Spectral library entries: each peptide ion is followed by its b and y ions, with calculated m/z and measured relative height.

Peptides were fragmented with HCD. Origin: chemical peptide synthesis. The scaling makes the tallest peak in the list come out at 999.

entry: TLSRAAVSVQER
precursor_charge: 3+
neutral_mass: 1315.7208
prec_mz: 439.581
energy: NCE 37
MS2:
(175.119,430) [y1]
(215.139,90) [b2]
(229.640,20) [b4++]
(300.677,20) [b6++]
(304.162,130) [y2]
(432.220,589) [y3]
(458.272,100) [b4]
(508.286,30) [y9++]
(529.309,120) [b5]
(531.289,270) [y4]
(551.802,999) [y10++]
(600.346,500) [b6]
(608.344,280) [y11++]
(618.321,809) [y5]
(699.415,120) [b7]
(717.389,160) [y6]
(786.447,100) [b8]
(788.426,90) [y7]
(859.463,180) [y8]

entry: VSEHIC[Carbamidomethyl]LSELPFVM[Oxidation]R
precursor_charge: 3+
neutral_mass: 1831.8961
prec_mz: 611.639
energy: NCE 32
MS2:
(175.119,30) [y1]
(322.154,20) [y2]
(333.176,509) [y5++]
(363.666,20) [b6++]
(389.718,30) [y6++]
(421.223,100) [y3]
(453.209,90) [b4]
(463.724,30) [b8++]
(528.245,30) [b9++]
(566.293,160) [b5]
(568.291,180) [y4]
(665.344,999) [y5]
(726.324,160) [b6]
(778.428,60) [y6]
(839.408,190) [b7]
(907.471,40) [y7]
(926.440,100) [b8]
(994.503,30) [y8]
(1055.483,400) [b9]
(1168.567,70) [b10]

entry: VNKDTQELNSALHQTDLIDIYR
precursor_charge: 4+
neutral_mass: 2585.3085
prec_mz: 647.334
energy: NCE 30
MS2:
(175.119,110) [y1]
(214.119,90) [b2]
(283.650,10) [y4++]
(338.182,160) [y2]
(340.192,40) [y5++]
(342.214,30) [b3]
(343.677,30) [b6++]
(408.198,160) [b7++]
(451.266,400) [y3]
(457.241,80) [b4]
(464.740,40) [b8++]
(521.762,30) [b9++]
(558.288,70) [b5]
(565.278,10) [b10++]
(566.293,999) [y4]
(637.330,390) [y10++]
(679.377,340) [y5]
(686.347,120) [b6]
(693.872,140) [y11++]
(725.868,10) [b13++]
(729.391,160) [y12++]
(772.907,410) [y13++]
(789.897,30) [b14++]
(791.740,100) [y20+++]
(792.461,210) [y6]
(815.389,430) [b7]
(829.754,200) [y21+++]
(829.928,929) [y14++]
(840.421,40) [b15++]
(886.471,250) [y15++]
(897.935,370) [b16++]
(907.488,130) [y7]
(928.473,70) [b8]
(950.992,120) [y16++]
(954.477,150) [b17++]
(1008.536,280) [y8]
(1065.545,30) [y18++]
(1123.058,50) [y19++]
(1136.595,280) [y9]
(1273.654,140) [y10]
(1386.738,30) [y11]

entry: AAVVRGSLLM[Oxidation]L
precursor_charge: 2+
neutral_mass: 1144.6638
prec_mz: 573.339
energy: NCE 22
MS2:
(132.102,110) [y1]
(143.081,40) [b2]
(242.150,100) [b3]
(279.137,689) [y2]
(341.218,50) [b4]
(392.221,200) [y3]
(434.274,170) [b9++]
(497.319,120) [b5]
(502.302,140) [y9++]
(507.792,999) [b10++]
(641.373,70) [b7]
(649.359,60) [y6]
(754.457,300) [b8]
(805.460,90) [y7]
(867.541,959) [b9]
(904.528,160) [y8]
(1003.597,90) [y9]
(1014.576,160) [b10]

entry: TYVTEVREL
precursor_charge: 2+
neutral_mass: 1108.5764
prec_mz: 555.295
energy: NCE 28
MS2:
(265.118,619) [b2]
(364.187,90) [b3]
(417.246,50) [y3]
(423.240,20) [y7++]
(465.234,20) [b4]
(516.314,170) [y4]
(645.357,180) [y5]
(746.404,889) [y6]
(845.473,999) [y7]
(849.446,10) [b7]
(1008.536,30) [y8]